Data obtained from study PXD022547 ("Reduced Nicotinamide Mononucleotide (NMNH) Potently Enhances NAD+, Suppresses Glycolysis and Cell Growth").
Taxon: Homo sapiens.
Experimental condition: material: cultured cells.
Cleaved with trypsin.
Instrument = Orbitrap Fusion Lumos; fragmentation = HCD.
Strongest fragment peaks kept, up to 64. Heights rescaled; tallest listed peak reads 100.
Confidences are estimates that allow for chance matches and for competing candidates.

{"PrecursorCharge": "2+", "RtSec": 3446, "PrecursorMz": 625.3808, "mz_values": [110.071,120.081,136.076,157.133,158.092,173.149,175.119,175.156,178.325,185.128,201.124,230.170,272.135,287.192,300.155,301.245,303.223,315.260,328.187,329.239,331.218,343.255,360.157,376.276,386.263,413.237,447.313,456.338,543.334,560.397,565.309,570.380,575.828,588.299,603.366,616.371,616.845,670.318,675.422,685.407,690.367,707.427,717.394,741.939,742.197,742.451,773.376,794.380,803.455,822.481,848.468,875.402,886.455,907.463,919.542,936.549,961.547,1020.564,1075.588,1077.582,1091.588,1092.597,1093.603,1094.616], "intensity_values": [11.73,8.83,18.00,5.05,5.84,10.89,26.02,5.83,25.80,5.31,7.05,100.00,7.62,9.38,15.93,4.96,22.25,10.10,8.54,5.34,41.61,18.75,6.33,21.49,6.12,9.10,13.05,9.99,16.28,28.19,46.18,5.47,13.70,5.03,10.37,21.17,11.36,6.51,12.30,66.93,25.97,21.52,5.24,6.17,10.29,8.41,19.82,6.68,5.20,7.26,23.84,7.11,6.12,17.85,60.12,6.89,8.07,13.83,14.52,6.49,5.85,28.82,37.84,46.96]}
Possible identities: {"(tmt)-TPFDLAK(tmt)": "99%"}
Calculated mass: 1248.7484 Da
Precursor mass error: -1.1 ppm
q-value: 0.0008
Protein: Activating signal cointegrator 1 (TRIP4, Q15650)
Protein positions: 129-135
Measured neutral mass: 1248.747 Da
Peak assignments: whole tag = 230.170, y6 = 919.542, b1 = 331.218, y3 = 560.397, b4 = 690.367, a1 = 303.223, y1 = 376.276, precursor-H2O^2 = 616.371, internal DLA = 300.155, y2 = 447.313, y4 = 675.422, immonium F = 120.081, internal PFD = 360.157, b5 = 803.455
Likely interfering peptide: (tmt)-LLNDYLNR (2+), giving y1 = 175.119, b2 = 456.338, y4 = 565.309, b3 = 570.380, b4 = 685.407, y6 = 794.380, b5 = 848.468, y7 = 907.463